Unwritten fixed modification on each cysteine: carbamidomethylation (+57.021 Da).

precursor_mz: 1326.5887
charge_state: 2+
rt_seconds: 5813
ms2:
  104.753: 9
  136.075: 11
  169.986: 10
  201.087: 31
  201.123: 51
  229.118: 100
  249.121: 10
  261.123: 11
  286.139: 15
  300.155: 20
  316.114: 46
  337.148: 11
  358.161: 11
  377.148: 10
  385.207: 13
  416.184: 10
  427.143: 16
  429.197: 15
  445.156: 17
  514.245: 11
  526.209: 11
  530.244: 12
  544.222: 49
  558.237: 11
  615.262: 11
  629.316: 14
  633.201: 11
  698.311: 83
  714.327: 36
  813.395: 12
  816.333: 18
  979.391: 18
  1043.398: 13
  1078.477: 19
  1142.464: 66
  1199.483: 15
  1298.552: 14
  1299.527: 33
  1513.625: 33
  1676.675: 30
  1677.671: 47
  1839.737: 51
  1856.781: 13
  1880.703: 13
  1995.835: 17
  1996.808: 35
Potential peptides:
- VEAEDLGVYYCFQGSHVPYTFGGG (confidence 0.90)
Intensity explained: 56%
Measured neutral mass: 2651.163 Da
Peptide ends: one end was not made by the enzyme
Order not fixed by the main ion series: V1-E2, C11-Q13, G14-V17, P18-T20, F21-G24
Fragment assignments:
b2	229.118
y7	698.311
a2	201.123
b5	544.222
internal AED	316.114
b7	714.327
y14	1513.625
internal EA	201.087
b3	300.155
y11	1078.477
y18	1995.835
internal EAED	445.156
b4	429.197
internal DLG	286.139
internal DLGV	385.207
b8	813.395
y4	337.148
Y immonium	136.075
internal EDL	358.161
b5-H2O	526.209
internal PY	261.123
internal TF	249.121

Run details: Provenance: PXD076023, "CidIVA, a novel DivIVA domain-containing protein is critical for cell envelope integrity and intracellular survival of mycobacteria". Digestion protease: trypsin. Spectra were acquired by HCD fragmentation; the instrument was orbitrap.